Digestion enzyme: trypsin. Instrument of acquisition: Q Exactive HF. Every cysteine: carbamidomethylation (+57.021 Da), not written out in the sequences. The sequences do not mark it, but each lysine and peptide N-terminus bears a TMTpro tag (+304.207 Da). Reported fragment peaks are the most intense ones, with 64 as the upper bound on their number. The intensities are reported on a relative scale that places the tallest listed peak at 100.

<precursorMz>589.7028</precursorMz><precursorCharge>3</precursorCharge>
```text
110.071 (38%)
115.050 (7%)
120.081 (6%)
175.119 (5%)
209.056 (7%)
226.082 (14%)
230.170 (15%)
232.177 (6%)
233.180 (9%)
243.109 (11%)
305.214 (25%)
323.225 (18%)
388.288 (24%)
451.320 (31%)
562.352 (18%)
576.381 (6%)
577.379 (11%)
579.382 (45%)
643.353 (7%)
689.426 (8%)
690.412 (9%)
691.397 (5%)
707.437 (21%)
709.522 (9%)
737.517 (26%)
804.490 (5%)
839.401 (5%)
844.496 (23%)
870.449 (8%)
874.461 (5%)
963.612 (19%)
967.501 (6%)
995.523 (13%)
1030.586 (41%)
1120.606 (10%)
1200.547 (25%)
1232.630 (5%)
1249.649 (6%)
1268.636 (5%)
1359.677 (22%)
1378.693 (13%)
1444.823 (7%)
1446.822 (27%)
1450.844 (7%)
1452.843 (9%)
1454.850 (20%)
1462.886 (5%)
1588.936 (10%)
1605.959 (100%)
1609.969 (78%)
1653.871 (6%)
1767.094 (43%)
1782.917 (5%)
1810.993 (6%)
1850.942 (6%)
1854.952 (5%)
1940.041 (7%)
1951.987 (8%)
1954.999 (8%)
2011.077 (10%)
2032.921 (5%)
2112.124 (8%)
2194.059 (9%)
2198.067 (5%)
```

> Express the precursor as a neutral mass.
From (m/z − 1.00728) × 3 we get 1766.087 Da.

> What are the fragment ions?
| m/z | ion |
|---|---|
| 451.320 | y1 +K |
| 579.382 | y2 +Q |
| 707.437 | y3 +Q |
| 804.490 | y4 +P |
| 1030.586 | y6 +PE |
| 737.517 | b1 +K |
| 963.612 | b3 +PE |
| 562.352 | y2-NH3 |
| 689.426 | y3-H2O |
| 690.412 | y3-NH3 |
| 709.522 | a1 |
| 1767.094 | precursor |
| 305.214 | intact tag |

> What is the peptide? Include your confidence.
KPEPQQK
Chance of being right: 0.99
Alternatives: none

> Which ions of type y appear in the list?
y1, y2, y3, y4 and y6.

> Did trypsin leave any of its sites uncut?
No missed cleavages.

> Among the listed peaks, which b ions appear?
b1 and b3.